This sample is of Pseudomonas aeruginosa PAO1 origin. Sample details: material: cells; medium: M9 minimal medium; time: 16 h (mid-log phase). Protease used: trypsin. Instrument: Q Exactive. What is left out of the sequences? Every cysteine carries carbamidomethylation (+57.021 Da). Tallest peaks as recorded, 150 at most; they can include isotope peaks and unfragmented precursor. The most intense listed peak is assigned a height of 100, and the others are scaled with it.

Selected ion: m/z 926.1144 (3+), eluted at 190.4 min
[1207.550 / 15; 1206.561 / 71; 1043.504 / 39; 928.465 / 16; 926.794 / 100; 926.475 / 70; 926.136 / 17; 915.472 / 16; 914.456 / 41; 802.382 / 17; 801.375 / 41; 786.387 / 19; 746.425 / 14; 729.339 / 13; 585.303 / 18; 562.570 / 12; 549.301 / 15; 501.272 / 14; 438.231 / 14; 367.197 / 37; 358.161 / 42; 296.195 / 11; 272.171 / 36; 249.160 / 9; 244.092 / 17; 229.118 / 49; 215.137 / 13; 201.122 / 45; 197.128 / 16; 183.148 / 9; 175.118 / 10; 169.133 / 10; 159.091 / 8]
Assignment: VEELWDKVTNENLYELTDFAGYK
Reliability: 90%
Mods: none; Formula: C127H186N28O42; Theoretical neutral mass: 2775.3279 Da; Mass error: -2.4 ppm; Share of listed intensity explained: 55%; Bond coverage: 10 of 22; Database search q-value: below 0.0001; Taxon: Pseudomonas aeruginosa
Ion assignments: 159.091: Imm-W | 197.128: int(LT-18) | 201.122: a2 | 215.137: int(LT) | 229.118: b2 | 244.092: int(NE) | 358.161: b3 | 367.197: y3 | 438.231: y4 | 585.303: y5 | 729.339: b12^2 | 801.375: y7 | 802.382: y7 13C | 914.456: y8 | 1043.504: y9 | 1206.561: y10